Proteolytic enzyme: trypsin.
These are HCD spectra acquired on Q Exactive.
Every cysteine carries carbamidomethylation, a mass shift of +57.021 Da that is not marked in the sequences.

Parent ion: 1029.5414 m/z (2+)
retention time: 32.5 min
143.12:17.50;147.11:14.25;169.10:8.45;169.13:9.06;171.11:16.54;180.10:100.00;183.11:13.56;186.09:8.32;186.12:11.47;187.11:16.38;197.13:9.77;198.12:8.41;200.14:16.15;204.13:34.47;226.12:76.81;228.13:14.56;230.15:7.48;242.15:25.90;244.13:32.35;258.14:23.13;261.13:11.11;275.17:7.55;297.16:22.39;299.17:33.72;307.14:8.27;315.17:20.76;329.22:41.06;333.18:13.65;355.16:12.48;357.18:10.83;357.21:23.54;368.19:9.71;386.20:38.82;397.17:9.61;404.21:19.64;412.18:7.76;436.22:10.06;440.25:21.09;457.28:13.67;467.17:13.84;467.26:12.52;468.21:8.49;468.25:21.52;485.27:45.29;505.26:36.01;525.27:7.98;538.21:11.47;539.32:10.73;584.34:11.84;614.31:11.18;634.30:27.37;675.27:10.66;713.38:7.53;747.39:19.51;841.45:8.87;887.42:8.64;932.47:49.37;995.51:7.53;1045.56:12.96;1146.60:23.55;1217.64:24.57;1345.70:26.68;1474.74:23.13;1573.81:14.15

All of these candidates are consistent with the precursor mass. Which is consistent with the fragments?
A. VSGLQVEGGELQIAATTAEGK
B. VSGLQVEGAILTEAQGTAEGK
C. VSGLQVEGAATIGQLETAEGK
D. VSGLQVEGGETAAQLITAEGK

C
The counts of b and y ions that match are 14 for A, 16 for B, 21 for C and 14 for D.

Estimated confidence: confident
Labelled peaks:
* 147.11 = y_1
* 204.13 = y_2
* 333.18 = y_3
* 404.21 = y_4
* 505.26 = y_5
* 634.30 = y_6
* 747.39 = y_7
* 932.47 = y_9
* 1045.56 = y_10
* 1146.60 = y_11
* 1217.64 = y_12
* 1345.70 = y_14
* 1474.74 = y_15
* 1573.81 = y_16
* 187.11 = b_2
* 244.13 = b_3
* 357.21 = b_4
* 485.27 = b_5
* 584.34 = b_6
* 713.38 = b_7
* 841.45 = b_9
* 186.12 = y_2-H2O
* 315.17 = y_3-H2O
* 386.20 = y_4-H2O
* 169.10 = b_2-H2O
* 226.12 = b_3-H2O
* 467.26 = b_5-H2O
* 468.25 = b_5-NH3
* 995.51 = b_11-H2O
* 329.22 = a_4
* 457.28 = a_5
* 143.12 = GL-CO internal
* 171.11 = GL internal
* 186.09 = GQ internal
* 200.14 = QV-CO internal
* 228.13 = QV internal
* 242.15 = LQ internal
* 258.14 = SGL internal
* 299.17 = GLQ internal
* 357.18 = QVE internal